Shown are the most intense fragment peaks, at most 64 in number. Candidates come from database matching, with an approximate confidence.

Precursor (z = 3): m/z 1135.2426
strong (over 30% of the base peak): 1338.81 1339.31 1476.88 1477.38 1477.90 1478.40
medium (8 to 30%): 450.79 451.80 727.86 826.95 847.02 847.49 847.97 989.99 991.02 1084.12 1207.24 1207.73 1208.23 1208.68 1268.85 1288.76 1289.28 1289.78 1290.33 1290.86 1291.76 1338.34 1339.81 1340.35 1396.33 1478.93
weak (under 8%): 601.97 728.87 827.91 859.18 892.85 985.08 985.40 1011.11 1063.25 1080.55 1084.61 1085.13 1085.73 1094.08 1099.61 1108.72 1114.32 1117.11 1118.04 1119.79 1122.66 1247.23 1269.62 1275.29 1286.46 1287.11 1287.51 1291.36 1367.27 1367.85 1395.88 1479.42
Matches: {"(+229.16)-GDTVAPGAEGLLNLRPDDFVFYVGGYPSTF": "90%"}
Mods: a TMT 6/10/11-plex tag on the N-terminus; Molecular formula: C155[13C]4H232N35[15N]O47; Monoisotopic mass: 3402.6975 Da; Error: +2.5 ppm; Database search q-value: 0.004; From protein: Laminin subunit alpha-5 (LAMA5, O15230); Neutral mass: 3402.706 Da; Specificity: one end was not made by the enzyme; Residues whose order the peaks leave open: G1-V4, A5-G10, L11-R15, P16-F21, Y22-V23, G24-Y26, P27-F30
Interpreted peaks:
m/z 450.79: y4+
m/z 601.97: b4+
m/z 727.86: y7+
m/z 728.87: y7+ 13C
m/z 826.95: y8+ or b7+
m/z 847.49: b15++
m/z 989.99: y9+
m/z 1084.12: b10+
m/z 1207.73: b21++
m/z 1288.76: y23++ or b22++
m/z 1338.81: b23++
m/z 1396.33: a13+
m/z 1477.38: b26++

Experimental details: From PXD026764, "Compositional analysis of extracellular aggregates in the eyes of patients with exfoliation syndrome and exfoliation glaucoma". The sample was taken from Homo sapiens. Sample details: material: lens capsule; fraction: 29% acetonitrile elution step. The protease used was trypsin. Which instrument and fragmentation? Orbitrap Fusion and CID. Low-resolution MS/MS; allow 0.5 m/z on fragment masses.